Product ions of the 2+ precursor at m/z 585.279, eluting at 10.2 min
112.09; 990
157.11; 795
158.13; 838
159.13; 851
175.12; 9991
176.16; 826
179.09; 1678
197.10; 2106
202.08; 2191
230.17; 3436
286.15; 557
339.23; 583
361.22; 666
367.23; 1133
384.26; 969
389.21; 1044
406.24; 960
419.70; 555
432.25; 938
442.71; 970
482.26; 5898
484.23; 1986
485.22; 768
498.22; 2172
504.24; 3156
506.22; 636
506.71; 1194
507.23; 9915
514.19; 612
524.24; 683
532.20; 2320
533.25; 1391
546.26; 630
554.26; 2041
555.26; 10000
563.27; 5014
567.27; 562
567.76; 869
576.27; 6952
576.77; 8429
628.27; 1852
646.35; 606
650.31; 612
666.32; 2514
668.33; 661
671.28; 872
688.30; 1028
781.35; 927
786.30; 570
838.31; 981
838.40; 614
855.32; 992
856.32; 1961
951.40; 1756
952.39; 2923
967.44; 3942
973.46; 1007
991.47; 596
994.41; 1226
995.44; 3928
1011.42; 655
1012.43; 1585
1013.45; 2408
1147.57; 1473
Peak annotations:
mz,ion
175.12,y1 +R
666.32,y5
367.23,b1 +(tmt)-H
504.24,b2 +D(na)
995.44,b6
498.22,b6++
157.11,y1-H2O
286.15,y2-H2O
786.30,y6-NH3
339.23,a1
967.44,a6
576.27,prec-H2O++
576.77,prec-NH3++
112.09,immonium R-NH3
230.17,cleaved tag
Sequence: (tmt)-HDFNTER with a sodium ion in place of a proton (+21.982 Da); the site is not settled - 0.80

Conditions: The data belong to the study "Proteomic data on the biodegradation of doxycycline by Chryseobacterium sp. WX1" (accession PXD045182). Origin (species): Chryseobacterium sp. P567. The sample: strain: WX1; material: cells; time: 24 h; medium: doxycycline degradation medium. For digestion, trypsin was used. Acquisition: HCD on Orbitrap Exploris 480.